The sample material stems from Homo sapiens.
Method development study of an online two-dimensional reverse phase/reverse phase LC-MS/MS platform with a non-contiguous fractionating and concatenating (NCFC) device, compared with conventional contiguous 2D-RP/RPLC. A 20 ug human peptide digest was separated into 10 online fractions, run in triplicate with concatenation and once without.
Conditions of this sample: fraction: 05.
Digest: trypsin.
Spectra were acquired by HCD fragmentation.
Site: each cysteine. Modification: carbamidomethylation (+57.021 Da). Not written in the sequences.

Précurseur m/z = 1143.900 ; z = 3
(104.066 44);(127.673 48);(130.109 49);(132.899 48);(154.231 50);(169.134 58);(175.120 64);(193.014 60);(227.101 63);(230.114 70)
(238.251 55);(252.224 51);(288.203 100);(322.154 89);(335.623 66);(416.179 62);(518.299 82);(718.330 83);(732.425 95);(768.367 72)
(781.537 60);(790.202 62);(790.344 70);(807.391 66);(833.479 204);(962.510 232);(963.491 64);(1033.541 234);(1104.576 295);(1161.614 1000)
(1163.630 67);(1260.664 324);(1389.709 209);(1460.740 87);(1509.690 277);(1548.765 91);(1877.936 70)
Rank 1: YWSQQIEESTTVVTTQSAEVGAAETTLTELR as its M+1 isotope, probability 0.90
PTMs: none
Formula: C147H234N38O56
Theoretical neutral mass: 3427.6631 Da
Intensity explained: 68%
Bond coverage: 13 of 30
Protein match: Keratin, type I cytoskeletal 18 (KRT18, P05783)
Organism: Homo sapiens
Ions assigned:
(104.066 44) (?);(127.673 48) (?);(130.109 49) (?);(132.899 48) (?);(154.231 50) (?);(169.134 58) (?);(175.120 64) (y1);(193.014 60) (?);(227.101 63) (?);(230.114 70) (TQ internal)
(238.251 55) (?);(252.224 51) (?);(288.203 100) (y2);(322.154 89) (a2);(335.623 66) (?);(416.179 62) (QSAE internal);(518.299 82) (y4);(718.330 83) (?);(732.425 95) (y6);(768.367 72) (?)
(781.537 60) (?);(790.202 62) (?);(790.344 70) (?);(807.391 66) (?);(833.479 204) (y7);(962.510 232) (y8);(963.491 64) (?);(1033.541 234) (y9);(1104.576 295) (y10);(1161.614 1000) (y11)
(1163.630 67) (?);(1260.664 324) (y12);(1389.709 209) (y13);(1460.740 87) (y14);(1509.690 277) (?);(1548.765 91) (?);(1877.936 70) (y18)